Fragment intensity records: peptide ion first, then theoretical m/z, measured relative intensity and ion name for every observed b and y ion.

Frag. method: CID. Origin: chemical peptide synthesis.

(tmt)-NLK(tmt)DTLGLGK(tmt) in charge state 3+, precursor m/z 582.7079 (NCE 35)
344.213:2 "b1";376.276:7 "y1";407.781:4 "b3++"
433.297:15 "y2";457.297:3 "b2";465.295:100 "b4++"
466.784:1 "y7++";515.818:17 "b5++";546.381:5 "y3"
572.361:23 "b6++";600.871:12 "b7++";603.403:21 "y4"
645.413:3 "y8++";657.413:14 "b8++";685.924:5 "b9++"
701.955:4 "y9++";716.487:5 "y5";817.534:31 "y6"
929.582:1 "b4";932.561:1 "y7"

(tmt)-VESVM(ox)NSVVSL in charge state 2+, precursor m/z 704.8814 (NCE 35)
219.134:13 "y2";318.202:33 "y3";458.281:7 "b2"
504.303:7 "y5";545.313:20 "b3";618.346:20 "y6"
644.382:20 "b4";765.381:13 "y7";791.417:13 "b5"
864.450:7 "y8";905.460:7 "b6";992.492:13 "b7"
1091.560:100 "b8";1190.629:27 "b9"

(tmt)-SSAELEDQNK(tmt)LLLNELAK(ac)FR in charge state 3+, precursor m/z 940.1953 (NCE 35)
317.202:5 "b1";322.187:4 "y2";404.234:7 "b2"
475.271:13 "b3";492.293:7 "y3";563.330:10 "y4"
573.338:2 "y9++";604.314:35 "b4";629.880:2 "y10++"
676.414:27 "y5";717.398:19 "b5";780.917:68 "b10++"
805.457:15 "y6";808.508:29 "y11++";837.459:67 "b11++"
846.441:33 "b6";865.530:19 "y12++";894.001:62 "b12++"
919.500:67 "y7";929.559:50 "y13++";950.543:23 "b13++"
961.468:100 "b7";987.073:17 "y14++";1007.565:29 "b14++"
1032.584:38 "y8";1051.594:8 "y15++";1072.086:46 "b15++"
1089.526:11 "b8";1108.136:19 "y16++";1128.628:24 "b16++"
1145.668:39 "y9";1164.147:20 "b17++";1172.657:33 "y17++"
1203.569:9 "b9";1208.176:16 "y18++";1249.199:18 "b18++"
1251.692:20 "y19++";1258.752:24 "y10";1322.734:25 "b19++"
1616.010:2 "y11";1673.911:1 "b11";1730.053:2 "y12"
1858.111:2 "y13"

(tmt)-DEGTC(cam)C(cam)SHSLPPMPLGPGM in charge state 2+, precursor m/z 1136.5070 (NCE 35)
345.197:2 "b1";361.154:2 "y4";474.238:1 "y5"
571.291:18 "y6";632.309:2 "b4";688.792:2 "b10++"
702.331:3 "y7";737.319:2 "b11++";785.845:1 "b12++"
792.340:1 "b5";799.384:3 "y8";851.365:5 "b13++"
896.437:100 "y9";899.891:2 "y17++";899.892:1 "b14++"
952.370:1 "b6";956.434:9 "b15++";984.944:10 "b16++"
1009.521:4 "y10";1033.471:1 "b17++";1039.402:3 "b7"
1061.982:5 "b18++";1096.553:3 "y11";1176.461:7 "b8"
1233.612:2 "y12";1263.493:14 "b9";1376.577:67 "b10"
1473.630:2 "b11";1701.723:15 "b13";1927.817:1 "y18"

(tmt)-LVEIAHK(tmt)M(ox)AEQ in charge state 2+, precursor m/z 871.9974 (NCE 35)
343.254:24 "b1";442.323:22 "b2";571.365:62 "b3"
586.818:1 "y8++";625.405:58 "b7++";651.340:1 "y9++"
684.449:49 "b4";698.923:24 "b8++";700.874:6 "y10++"
734.442:19 "b9++";755.486:67 "b5";798.963:100 "b10++"
851.449:17 "y5";892.545:21 "b6";988.508:26 "y6"
1059.545:25 "y7";1172.630:17 "y8";1249.803:7 "b7"
1301.672:12 "y9";1400.740:11 "y10"

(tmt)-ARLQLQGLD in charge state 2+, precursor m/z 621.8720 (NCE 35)
247.129:2 "y2";349.729:4 "b4++";406.271:4 "b5++"
457.308:8 "b2";470.301:31 "b6++";471.772:2 "y8++"
498.811:58 "b7++";545.293:4 "y5";555.353:100 "b8++"
570.393:6 "b3";698.451:8 "b4";811.535:6 "b5"
939.594:8 "b6";996.615:8 "b7"

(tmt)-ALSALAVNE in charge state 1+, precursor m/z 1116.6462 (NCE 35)
414.291:8 "b2";501.323:14 "b3";572.361:30 "b4"
685.445:57 "b5";756.482:100 "b6";855.550:92 "b7"
969.593:32 "b8"

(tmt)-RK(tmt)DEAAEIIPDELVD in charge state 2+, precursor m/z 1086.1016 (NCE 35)
629.861:26 "b7++";686.403:40 "b8++";687.320:13 "y6"
743.529:58 "b2";791.472:2 "b10++";800.404:7 "y7"
848.985:100 "b11++";858.556:28 "b3";913.488:32 "y8"
970.049:30 "b13++";987.599:6 "b4";1019.583:55 "b14++"
1042.530:17 "y9";1058.636:7 "b5";1129.673:4 "b6"
1258.716:11 "b7";1313.647:1 "y12";1371.800:15 "b8"
1484.884:40 "b9"

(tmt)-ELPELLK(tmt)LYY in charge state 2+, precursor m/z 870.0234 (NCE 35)
345.145:1 "y2";359.213:23 "b1";458.229:1 "y3"
464.789:1 "y5++";472.297:30 "b2";569.350:3 "b3"
585.852:2 "y7++";634.379:2 "y8++";641.413:48 "b7++"
690.921:3 "y9++";698.392:66 "b4";779.486:100 "b9++"
811.476:12 "b5";815.486:15 "y4";924.560:10 "b6"
928.570:10 "y5";1041.655:10 "y6";1170.697:4 "y7"
1267.750:56 "y8";1281.818:2 "b7";1380.834:11 "y9"
1394.902:2 "b8"

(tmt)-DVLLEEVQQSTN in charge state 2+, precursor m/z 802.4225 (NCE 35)
321.140:11 "y3";345.197:8 "b1";444.266:17 "b2"
449.199:15 "y4";557.350:36 "b3";577.258:32 "y5"
670.434:57 "b4";676.326:40 "y6";928.519:47 "b6"
934.411:26 "y8";1027.587:100 "b7";1047.495:17 "y9"
1155.646:53 "b8";1160.579:9 "y10";1283.704:53 "b9"
1370.736:11 "b10"

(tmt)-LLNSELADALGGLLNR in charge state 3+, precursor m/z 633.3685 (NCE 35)
286.679:4 "y5++";289.162:36 "y2";343.254:2 "b1"
402.246:42 "y3";407.251:2 "y8++";456.338:4 "b2"
464.764:4 "y9++";500.283:4 "y10++";515.330:20 "y4"
556.825:9 "y11++";570.381:36 "b3";572.352:100 "y5"
629.373:67 "y6";657.413:4 "b4";664.862:31 "y13++"
721.884:2 "y14++";742.457:31 "y7";778.426:4 "y15++"
786.456:16 "b5";813.494:7 "y8";899.540:13 "b6"
928.521:4 "y9";970.577:4 "b7";1085.604:4 "b8"
1112.642:2 "y11";1156.641:4 "b9"

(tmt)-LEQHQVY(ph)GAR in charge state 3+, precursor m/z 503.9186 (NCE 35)
175.119:7 "y1";246.156:2 "y2";303.178:8 "y3"
323.141:2 "y5++";343.254:4 "b1";369.211:45 "b4++"
387.171:12 "y6++";433.240:100 "b5++";455.700:36 "y7++"
472.297:75 "b2";482.774:55 "b6++";519.729:6 "y8++"
546.207:66 "y4";584.251:4 "y9++";600.355:60 "b3"
604.289:12 "b7++";632.800:10 "b8++";645.276:80 "y5"
668.318:19 "b9++";737.414:44 "b4";773.334:2 "y6"
865.473:2 "b5"